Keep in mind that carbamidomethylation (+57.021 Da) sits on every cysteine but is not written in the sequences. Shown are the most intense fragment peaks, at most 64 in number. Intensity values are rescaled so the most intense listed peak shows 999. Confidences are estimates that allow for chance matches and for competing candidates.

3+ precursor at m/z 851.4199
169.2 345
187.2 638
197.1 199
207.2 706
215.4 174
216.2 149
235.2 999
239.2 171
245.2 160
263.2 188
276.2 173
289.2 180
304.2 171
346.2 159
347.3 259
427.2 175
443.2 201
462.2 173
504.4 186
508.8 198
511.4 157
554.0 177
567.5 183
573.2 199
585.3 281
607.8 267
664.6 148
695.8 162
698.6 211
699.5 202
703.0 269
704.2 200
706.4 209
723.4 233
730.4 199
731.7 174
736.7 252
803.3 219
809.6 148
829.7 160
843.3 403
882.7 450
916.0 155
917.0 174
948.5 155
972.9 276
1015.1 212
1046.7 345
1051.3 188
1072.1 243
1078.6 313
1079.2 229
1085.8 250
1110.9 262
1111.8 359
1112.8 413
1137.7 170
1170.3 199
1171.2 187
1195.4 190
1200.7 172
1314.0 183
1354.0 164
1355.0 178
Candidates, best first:
#1 YAVGAFNTNNM[Oxidation]EITQAIIHTAEK | 99%
Modified residues: oxidation on M11 | Theoretical neutral mass: 2551.2377 Da | Error: +0.1 ppm | Intensity explained: 31% | Bonds covered: 12 of 22 | Organism: Deinococcus radiodurans | Residues the ladder does not order: V3-A5, T8-M11, E12-I13, T14-Q15, A16-I17, H19-T20, E22-K23
Labelled peaks:
235.2: b2
207.2: a2
882.7: y8
1111.8: y10
585.3: y5
972.9: y17++
347.3: y3
723.4: b7
698.6: y6
706.4: b7-NH3
1195.4: y22++
567.5: y5-H2O
462.2: b5
276.2: y2
1354.0: y12

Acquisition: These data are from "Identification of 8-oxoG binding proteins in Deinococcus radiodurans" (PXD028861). Derived from Deinococcus radiodurans R1 = ATCC 13939 = DSM 20539. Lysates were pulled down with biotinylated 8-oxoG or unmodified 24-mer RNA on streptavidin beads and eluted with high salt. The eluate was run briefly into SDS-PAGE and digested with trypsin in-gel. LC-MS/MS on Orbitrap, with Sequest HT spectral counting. Experimental condition: strain: R1 (ATCC 13939); material: whole-cell lysate; genotype: wild type; treatment: 8-oxoG-modified RNA bait; medium: TGY; time: harvested at OD600 0.8; extract: RNA affinity pull-down eluate. Digestion protease: trypsin. Fragmentation mode: HCD. The fragment scans are low resolution (about ±0.5 m/z).